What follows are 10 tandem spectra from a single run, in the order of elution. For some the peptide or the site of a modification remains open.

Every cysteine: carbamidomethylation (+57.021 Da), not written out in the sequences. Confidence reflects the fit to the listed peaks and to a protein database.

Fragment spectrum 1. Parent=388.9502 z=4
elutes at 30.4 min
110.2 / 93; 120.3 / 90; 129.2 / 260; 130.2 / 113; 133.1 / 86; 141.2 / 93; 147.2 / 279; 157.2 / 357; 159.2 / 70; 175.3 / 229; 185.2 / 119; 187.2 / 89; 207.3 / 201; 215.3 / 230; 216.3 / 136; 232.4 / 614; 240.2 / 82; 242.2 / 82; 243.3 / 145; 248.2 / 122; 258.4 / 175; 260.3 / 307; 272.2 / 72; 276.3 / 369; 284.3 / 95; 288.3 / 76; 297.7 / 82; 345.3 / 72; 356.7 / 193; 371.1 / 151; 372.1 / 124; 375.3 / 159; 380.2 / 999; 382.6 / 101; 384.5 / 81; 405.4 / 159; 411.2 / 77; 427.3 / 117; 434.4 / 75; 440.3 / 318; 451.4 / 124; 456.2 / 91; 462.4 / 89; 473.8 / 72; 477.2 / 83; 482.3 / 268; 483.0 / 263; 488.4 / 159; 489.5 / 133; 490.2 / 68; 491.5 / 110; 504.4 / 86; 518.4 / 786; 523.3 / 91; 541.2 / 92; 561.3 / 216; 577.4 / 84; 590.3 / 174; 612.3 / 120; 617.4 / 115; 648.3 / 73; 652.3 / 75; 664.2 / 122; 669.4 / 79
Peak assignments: 147.2 is y(1), 276.3 is y(2), 380.2 is y(7)^2+, 648.3 is y(12)^2+, 129.2 is y(1)-H2O, 240.2 is b(2)-H2O, 384.5 is parent-H2O^4+, 110.2 is imm. H
Candidate: QEPMHAVSVLSPEK isolated at M+1
Reliability: 0.50

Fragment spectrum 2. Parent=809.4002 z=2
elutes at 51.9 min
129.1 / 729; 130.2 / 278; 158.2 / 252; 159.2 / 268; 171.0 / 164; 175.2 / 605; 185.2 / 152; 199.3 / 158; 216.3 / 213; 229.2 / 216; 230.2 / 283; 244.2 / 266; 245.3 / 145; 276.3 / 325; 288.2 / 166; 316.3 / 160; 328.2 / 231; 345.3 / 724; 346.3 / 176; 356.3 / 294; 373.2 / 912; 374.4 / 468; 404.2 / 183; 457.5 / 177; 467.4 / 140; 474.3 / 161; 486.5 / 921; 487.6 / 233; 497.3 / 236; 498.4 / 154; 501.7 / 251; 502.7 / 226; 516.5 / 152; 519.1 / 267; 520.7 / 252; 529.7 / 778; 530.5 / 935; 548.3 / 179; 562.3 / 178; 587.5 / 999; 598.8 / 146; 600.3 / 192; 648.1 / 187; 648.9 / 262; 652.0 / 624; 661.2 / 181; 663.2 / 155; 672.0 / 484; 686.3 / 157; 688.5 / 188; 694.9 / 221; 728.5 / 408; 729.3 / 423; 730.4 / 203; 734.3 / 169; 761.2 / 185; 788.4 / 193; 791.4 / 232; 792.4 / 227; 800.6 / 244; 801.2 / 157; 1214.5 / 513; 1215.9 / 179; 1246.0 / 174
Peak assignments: 175.2 is y(1), 276.3 is y(2), 373.2 is y(3), 486.5 is y(4), 728.5 is y(6), 1214.5 is y(10), 729.3 is y(12)^2+, 404.2 is b(3), 519.1 is b(4), 648.1 is b(5), 761.2 is b(6), 158.2 is y(1)-NH3, 672.0 is y(11)^2+ or b(11)^2+, 800.6 is parent-H2O^2+, 487.6 is y(4) isotope
Candidate: CDKDEIQ[Deamidated]EILPTR
Reliability: 0.80

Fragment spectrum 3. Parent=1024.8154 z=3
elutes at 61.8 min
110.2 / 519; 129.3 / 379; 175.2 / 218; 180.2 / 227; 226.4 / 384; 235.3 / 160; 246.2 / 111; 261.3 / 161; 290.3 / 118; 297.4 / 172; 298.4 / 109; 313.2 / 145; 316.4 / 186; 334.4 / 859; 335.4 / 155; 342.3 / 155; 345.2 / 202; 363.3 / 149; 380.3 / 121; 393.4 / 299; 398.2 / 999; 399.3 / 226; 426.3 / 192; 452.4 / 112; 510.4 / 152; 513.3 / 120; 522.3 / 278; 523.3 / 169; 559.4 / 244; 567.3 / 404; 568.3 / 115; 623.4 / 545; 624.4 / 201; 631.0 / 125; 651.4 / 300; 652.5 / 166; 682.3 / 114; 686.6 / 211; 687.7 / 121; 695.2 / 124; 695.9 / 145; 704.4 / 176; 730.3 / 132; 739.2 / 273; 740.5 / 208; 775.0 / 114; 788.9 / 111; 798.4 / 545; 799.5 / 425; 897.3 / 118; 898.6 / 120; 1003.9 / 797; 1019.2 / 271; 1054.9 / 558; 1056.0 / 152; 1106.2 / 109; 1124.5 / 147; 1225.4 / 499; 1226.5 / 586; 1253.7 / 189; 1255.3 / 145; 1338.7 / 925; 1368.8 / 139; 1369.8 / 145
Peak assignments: 175.2 is y(1), 246.2 is y(2), 393.4 is y(3), 522.3 is y(4), 651.4 is y(5), 1253.7 is y(10), 1368.8 is y(11), 1054.9 is y(18)^2+, 1225.4 is y(21)^2+, 398.2 is b(3), 567.3 is b(10)^2+, 695.9 is b(12)^2+, 739.2 is b(13)^2+, 788.9 is b(14)^2+, 380.3 is b(3)-H2O, 704.4 is b(6)-NH3, 798.4 is y(6) or y(13)^2+, 1019.2 is parent-H2O^3+, 110.2 is imm. H, 399.3 is b(3) isotope, 652.5 is y(5) isotope, 1369.8 is y(11) isotope
Candidate: LM[Oxidation]HPQ[Deamidated]PEDPAKESVQDENLVFEEFAR
Reliability: 0.35
Not ruled out: LM[Oxidation]HPQPEDPAKESVQDENLVFEEFAR isolated at M+1 [0.20]; LM[Oxidation]HPQPEDPAKESVQ[Deamidated]DENLVFEEFAR [0.15]

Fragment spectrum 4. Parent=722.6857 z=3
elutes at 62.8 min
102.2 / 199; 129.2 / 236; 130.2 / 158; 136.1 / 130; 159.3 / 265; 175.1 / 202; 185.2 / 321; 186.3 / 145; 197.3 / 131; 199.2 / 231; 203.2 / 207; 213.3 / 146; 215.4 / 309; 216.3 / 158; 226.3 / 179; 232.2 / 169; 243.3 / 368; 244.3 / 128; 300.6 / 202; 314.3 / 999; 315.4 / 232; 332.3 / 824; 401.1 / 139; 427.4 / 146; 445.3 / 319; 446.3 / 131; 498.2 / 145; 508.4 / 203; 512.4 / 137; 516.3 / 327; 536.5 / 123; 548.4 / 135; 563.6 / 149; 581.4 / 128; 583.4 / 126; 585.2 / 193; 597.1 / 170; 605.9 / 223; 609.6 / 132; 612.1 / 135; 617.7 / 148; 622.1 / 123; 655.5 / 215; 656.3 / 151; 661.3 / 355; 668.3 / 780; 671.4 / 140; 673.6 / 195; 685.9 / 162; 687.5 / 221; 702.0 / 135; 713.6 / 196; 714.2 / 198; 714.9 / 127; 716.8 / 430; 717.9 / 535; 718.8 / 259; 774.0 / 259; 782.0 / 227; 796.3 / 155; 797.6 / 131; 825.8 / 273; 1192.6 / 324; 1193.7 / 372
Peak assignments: 232.2 is y(2), 508.4 is y(4), 668.3 is y(5), 796.3 is y(6), 548.4 is y(8)^2+, 1192.6 is y(9), 597.1 is y(9)^2+, 661.3 is y(10)^2+, 717.9 is y(11)^2+, 782.0 is y(12)^2+, 825.8 is y(13)^2+, 203.2 is b(2), 332.3 is b(3), 445.3 is b(4), 516.3 is b(5), 185.2 is b(2)-H2O, 314.3 is b(3)-H2O, 498.2 is b(5)-H2O, 583.4 is b(11)-H2O^2+, 175.1 is y(1) or a(2), 716.8 is parent-H2O^3+, 136.1 is imm. Y, 159.3 is imm. W, 446.3 is b(4) isotope
Candidate: DSELASQNKPLWQCYLGR isolated at M+1
Reliability: 0.85
Mods: only the fixed ones
Intensity explained: 51%

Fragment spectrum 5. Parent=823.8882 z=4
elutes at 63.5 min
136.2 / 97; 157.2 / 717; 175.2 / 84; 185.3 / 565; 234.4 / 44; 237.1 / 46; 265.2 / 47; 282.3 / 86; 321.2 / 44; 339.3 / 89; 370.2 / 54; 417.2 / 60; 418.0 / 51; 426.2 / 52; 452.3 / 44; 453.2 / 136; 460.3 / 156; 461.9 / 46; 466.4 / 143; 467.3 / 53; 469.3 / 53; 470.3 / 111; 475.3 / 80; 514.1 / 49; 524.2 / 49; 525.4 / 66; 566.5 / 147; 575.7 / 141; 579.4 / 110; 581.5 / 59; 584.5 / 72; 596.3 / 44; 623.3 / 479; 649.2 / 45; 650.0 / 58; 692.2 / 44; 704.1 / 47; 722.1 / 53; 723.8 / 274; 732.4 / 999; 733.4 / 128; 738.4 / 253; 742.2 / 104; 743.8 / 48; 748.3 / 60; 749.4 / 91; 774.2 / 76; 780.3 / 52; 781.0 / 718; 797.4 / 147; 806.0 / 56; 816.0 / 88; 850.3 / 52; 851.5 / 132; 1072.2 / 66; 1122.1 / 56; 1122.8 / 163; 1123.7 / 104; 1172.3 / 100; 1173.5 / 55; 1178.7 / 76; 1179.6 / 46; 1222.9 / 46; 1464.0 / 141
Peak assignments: 175.2 is y(1), 466.4 is y(4), 579.4 is y(5), 742.2 is y(6), 797.4 is y(13)^2+, 1072.2 is y(18)^2+, 1122.8 is y(19)^2+, 1172.3 is y(20)^2+, 453.2 is b(4), 475.3 is b(9)^2+, 575.7 is b(11)^2+, 157.2 is y(1)-H2O, 566.5 is b(11)-H2O^2+, 136.2 is imm. Y, 467.3 is y(4) isotope
Candidate: SLHDPDGQVVTYVSEAHEHDGYLYLGSFR isolated at M+1
Reliability: 0.65
Not ruled out: SLHDPDGQ[Deamidated]VVTYVSEAHEHDGYLYLGSFR [0.20]
Deamidation and a 13C precursor both add about 1 Da.

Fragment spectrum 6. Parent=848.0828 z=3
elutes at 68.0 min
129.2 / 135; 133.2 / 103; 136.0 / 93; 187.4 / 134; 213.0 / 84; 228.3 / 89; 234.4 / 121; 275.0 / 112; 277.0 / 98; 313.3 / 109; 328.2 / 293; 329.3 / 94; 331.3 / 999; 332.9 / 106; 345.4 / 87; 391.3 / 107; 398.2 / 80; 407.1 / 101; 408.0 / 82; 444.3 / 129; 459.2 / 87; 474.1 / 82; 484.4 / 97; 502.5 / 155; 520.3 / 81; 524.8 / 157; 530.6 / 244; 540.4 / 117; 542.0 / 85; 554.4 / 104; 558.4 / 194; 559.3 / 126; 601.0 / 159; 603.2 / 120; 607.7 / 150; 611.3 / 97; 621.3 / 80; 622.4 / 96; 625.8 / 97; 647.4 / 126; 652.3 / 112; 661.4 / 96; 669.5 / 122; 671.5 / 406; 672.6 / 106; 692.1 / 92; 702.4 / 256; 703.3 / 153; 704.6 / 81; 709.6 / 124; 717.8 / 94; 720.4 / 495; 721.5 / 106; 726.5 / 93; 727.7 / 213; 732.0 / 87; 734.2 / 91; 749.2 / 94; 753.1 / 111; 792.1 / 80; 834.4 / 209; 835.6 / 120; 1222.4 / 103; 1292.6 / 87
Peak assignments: 331.3 is y(3), 444.3 is y(4), 558.4 is y(5), 671.5 is y(6), 834.4 is y(7), 554.4 is y(9)^2+, 1292.6 is y(11), 407.1 is b(3), 520.3 is b(4), 621.3 is b(5), 720.4 is b(6), 625.8 is b(11)^2+, 717.8 is b(13)^2+, 702.4 is b(6)-H2O, 136.0 is imm. Y, 672.6 is y(6) isotope, 703.3 is b(6)-H2O isotope, 721.5 is b(6) isotope, 835.6 is y(7) isotope
Candidate: YDKLTVPDDMAANCIYLNIPSK isolated at M+1
Reliability: 0.80

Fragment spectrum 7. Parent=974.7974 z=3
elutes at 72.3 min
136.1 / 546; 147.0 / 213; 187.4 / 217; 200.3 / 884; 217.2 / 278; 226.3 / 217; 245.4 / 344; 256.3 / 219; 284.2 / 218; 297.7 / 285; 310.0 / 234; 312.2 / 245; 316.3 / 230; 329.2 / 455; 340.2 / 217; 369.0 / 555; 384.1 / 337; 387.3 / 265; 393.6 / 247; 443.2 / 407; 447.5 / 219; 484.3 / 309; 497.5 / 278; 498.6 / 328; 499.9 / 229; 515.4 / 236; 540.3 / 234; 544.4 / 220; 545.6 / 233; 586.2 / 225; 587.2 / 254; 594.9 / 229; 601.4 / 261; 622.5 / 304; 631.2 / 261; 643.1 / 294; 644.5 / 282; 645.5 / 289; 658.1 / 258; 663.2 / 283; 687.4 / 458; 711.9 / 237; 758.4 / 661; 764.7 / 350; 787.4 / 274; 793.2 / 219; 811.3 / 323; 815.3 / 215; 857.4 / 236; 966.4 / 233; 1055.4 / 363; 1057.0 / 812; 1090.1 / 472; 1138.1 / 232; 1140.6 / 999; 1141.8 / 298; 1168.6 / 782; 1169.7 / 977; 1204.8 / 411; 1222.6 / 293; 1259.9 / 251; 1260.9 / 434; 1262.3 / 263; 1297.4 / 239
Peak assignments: 312.2 is y(2), 443.2 is y(3), 544.4 is y(4), 645.5 is y(5), 758.4 is y(6), 857.4 is y(7), 1168.6 is y(22)^2+, 1297.4 is y(25)^2+, 329.2 is b(3), 586.2 is b(6), 643.1 is b(7), 811.3 is b(9), 787.4 is b(17)-H2O^2+
Candidate: AQEADAGPAPWASGPNAACELVLTTMHR isolated at M+1
Reliability: 0.70
Not ruled out: AQEADAGPAPWASGPN[Deamidated]AACELVLTTMHR [0.15]
Deamidation and a 13C precursor both add about 1 Da.

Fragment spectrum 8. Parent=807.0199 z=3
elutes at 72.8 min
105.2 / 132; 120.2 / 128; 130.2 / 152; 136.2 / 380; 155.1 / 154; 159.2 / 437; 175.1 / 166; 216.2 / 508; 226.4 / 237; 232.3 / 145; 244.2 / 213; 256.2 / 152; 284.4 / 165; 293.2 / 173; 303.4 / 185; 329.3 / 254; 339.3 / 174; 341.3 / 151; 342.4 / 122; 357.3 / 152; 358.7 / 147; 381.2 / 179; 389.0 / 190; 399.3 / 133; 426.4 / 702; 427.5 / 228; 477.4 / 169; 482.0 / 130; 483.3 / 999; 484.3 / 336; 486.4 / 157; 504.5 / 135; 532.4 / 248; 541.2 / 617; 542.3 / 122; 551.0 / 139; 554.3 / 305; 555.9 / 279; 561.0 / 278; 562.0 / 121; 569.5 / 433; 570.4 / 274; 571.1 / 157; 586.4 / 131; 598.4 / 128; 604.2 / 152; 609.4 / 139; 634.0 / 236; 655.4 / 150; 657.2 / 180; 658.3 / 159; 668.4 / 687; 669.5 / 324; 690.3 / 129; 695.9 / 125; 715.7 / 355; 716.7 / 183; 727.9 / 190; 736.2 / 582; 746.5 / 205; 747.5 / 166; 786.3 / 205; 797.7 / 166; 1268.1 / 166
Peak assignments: 175.1 is y(1), 232.3 is y(2), 329.3 is y(3), 426.4 is y(4), 483.3 is y(5), 554.3 is y(6), 668.4 is y(7), 399.3 is y(8)^2+, 541.2 is y(10)^2+, 569.5 is y(11)^2+, 634.0 is y(12)^2+, 715.7 is y(13)^2+, 216.2 is b(2), 303.4 is b(3), 604.2 is b(5), 746.5 is b(7), 586.4 is b(5)-H2O, 136.2 is imm. Y, 159.2 is imm. W, 427.5 is y(4) isotope, 484.3 is y(5) isotope, 669.5 is y(7) isotope
Candidate: SQSWDAAGWYEGPWENAGPPGR isolated at M+1
Reliability: 0.60
Not ruled out: SQSWDAAGWYEGPWEN[Deamidated]AGPPGR [0.10]
Deamidation and a 13C precursor both add about 1 Da.

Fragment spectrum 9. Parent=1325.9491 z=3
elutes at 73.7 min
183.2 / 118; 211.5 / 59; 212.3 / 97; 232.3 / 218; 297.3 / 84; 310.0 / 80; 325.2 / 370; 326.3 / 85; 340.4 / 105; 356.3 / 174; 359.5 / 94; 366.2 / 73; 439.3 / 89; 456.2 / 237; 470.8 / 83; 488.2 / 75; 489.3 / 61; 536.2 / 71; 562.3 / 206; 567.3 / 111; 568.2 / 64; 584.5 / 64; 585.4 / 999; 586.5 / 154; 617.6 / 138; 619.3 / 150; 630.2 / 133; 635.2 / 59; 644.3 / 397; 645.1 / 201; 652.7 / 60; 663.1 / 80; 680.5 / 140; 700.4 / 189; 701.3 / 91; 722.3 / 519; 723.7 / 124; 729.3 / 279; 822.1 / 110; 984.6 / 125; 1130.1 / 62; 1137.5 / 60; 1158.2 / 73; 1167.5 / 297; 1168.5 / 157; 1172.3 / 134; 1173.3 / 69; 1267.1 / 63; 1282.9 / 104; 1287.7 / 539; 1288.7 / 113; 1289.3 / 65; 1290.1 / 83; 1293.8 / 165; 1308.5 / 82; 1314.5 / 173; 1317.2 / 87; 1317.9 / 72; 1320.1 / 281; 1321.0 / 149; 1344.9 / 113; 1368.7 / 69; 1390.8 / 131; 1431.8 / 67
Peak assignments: 232.3 is y(2), 562.3 is y(5), 722.3 is y(6), 1287.7 is y(13), 644.3 is y(13)^2+, 1431.8 is y(15), 984.6 is y(20)^2+, 1130.1 is y(22)^2+, 1293.8 is y(25)^2+, 617.6 is b(6), 1390.8 is b(13), 1167.5 is b(21)^2+, 1158.2 is b(21)-H2O^2+, 1320.1 is parent-H2O^3+, 1288.7 is y(13) isotope
Candidate: GLVPLHWADDDGNPTEQYPLNPN[Deamidated]GSPGGIAGICSQDGR
Reliability: 0.50
Not ruled out: GLVPLHWADDDGNPTEQYPLN[Deamidated]PNGSPGGIAGICSQDGR [0.35]
These differ only in where the modification sits.

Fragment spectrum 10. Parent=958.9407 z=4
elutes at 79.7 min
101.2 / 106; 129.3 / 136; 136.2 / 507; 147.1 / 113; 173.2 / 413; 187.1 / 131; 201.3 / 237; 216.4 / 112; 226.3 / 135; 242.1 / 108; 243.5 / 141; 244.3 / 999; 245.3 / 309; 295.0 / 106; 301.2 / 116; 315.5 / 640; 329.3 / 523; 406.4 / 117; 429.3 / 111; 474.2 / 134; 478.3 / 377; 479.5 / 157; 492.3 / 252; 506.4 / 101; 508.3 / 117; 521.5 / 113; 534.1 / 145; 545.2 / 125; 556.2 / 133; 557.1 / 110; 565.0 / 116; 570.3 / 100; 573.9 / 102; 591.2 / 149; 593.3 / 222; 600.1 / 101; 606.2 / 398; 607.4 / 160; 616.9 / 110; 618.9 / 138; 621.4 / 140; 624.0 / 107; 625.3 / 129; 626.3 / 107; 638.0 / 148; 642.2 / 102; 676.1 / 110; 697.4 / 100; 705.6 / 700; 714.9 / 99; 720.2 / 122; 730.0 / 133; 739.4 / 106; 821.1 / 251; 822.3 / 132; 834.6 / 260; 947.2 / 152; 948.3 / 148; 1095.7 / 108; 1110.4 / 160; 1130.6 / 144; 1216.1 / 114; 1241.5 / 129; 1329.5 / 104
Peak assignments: 147.1 is y(1), 244.3 is y(2), 315.5 is y(3), 478.3 is y(4), 606.2 is y(5), 705.6 is y(6), 834.6 is y(7), 1216.1 is y(22)^2+, 201.3 is b(2), 329.3 is b(3), 492.3 is b(4), 593.3 is b(5), 129.3 is y(1)-H2O, 173.2 is a(2), 301.2 is a(3), 474.2 is b(4)-H2O or y(8)^2+, 621.4 is y(10)^2+ or b(11)^2+, 1241.5 is b(11) or y(10), 136.2 is imm. Y
Candidate: SIQYTDAGEYICTASNTIGQDSQSMYLEVQYAPK isolated at M+1
Reliability: 0.85
Mods: only the fixed ones
Intensity explained: 52%

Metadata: Source species: Mus musculus. Conditions of this sample: material: retina; genotype: RhoP23H/WT heterozygous; health: retinitis pigmentosa model (autosomal dominant). The proteins had been digested by trypsin. Fragment spectra were generated by HCD and measured on Orbitrap Fusion Lumos. Expect fragment mass errors of up to 0.5 m/z.